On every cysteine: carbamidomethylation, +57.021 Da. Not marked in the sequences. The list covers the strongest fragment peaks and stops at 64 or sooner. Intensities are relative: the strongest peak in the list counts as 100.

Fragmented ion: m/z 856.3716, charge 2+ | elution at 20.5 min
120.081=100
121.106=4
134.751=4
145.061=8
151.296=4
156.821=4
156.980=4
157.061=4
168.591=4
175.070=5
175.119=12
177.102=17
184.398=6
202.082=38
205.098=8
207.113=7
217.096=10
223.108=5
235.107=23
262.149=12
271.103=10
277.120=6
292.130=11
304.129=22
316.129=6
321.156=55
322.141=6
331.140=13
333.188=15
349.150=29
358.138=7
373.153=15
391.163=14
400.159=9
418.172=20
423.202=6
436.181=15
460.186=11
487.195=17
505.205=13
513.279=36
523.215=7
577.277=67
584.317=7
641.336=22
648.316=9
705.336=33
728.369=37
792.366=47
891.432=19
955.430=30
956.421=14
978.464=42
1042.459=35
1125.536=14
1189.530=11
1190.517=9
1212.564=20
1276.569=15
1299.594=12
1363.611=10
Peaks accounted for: y1 +R = 175.12 | y2 +S = 262.15 | y3 +A = 333.19 | y5 +PM(+15.99) = 577.28 | y6 +A = 648.32 | y7 +G = 705.34 | y8 +S = 792.37 | y9 +Y = 955.43 | y10 +S = 1042.46 | y11 +F = 1189.53 | y12 +S = 1276.57 | b2 +SG = 145.06 | b3 +G = 202.08 | b4 +F = 349.15 | b5 +S = 436.18 | b6 +S = 523.22 | y5-CH4SO = 513.28 | y6-CH4SO = 584.32 | y7-CH4SO = 641.34 | y8-CH4SO = 728.37 | y9-CH4SO = 891.43 | y10-CH4SO = 978.46 | y11-CH4SO = 1125.54 | y12-CH4SO = 1212.56 | y13-CH4SO = 1299.59 | b4-H2O = 331.14 | b5-H2O = 418.17 | b6-H2O = 505.21 | a4 = 321.16 | internal-SS-H2O = 157.06 | internal-SS = 175.07 | internal-GF-CO = 177.10 | internal-GF = 205.10 | internal-FS-CO = 207.11 | internal-FS-H2O = 217.10 | internal-FS = 235.11 | internal-GFS = 292.13 | internal-FSS-H2O = 304.13 | internal-FSS = 322.14 | internal-GAPM(+15.99) = 373.15 | imm F = 120.08
Leading candidate: SGGFSSFSYSGAPM(+15.99)ASR
How sure: confident
Chemical formula: C73H106N20O26S
Monoisotopic mass: 1710.7308 Da
Error: -1.2 ppm
Share of listed intensity explained: 86%
Bonds covered: 14 of 16

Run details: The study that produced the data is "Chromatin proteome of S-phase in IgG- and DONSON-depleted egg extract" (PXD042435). The sample is from Xenopus laevis. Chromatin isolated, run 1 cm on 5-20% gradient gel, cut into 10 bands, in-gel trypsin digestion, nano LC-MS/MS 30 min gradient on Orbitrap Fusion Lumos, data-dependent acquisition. Sample conditions: material: egg extract replicating chromatin; fraction: band 08. Digestion of the proteins employed trypsin. Note that the instrument was Orbitrap Fusion Lumos.